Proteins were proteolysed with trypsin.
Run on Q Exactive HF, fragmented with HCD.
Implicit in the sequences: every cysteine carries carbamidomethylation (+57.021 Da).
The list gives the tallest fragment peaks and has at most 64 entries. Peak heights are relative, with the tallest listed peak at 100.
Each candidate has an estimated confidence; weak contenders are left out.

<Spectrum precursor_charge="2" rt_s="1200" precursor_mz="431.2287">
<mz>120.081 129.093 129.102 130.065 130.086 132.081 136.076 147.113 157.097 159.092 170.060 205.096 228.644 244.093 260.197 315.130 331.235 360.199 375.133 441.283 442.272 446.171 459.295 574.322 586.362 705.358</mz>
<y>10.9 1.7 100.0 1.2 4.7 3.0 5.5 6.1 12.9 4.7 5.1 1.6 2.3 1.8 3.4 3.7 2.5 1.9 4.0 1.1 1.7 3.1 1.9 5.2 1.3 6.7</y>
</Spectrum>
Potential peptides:
1. GVMDQALK (confidence 0.99)
Elemental formula: C36H64N10O12S
Share of listed intensity explained: 80%
Bonds covered: 6 of 7
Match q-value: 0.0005
Stretches of unproven order: G1-V2
Peak identities:
- 129.10: a2
- 130.09: y1-NH3
- 147.11: y1
- 157.10: b2
- 244.09: internal DQ
- 260.20: y2
- 315.13: internal DQA
- 331.24: y3
- 375.13: internal MDQ
- 441.28: y4-H2O
- 442.27: y4-NH3
- 446.17: internal MDQA
- 459.30: y4
- 574.32: y5
- 705.36: y6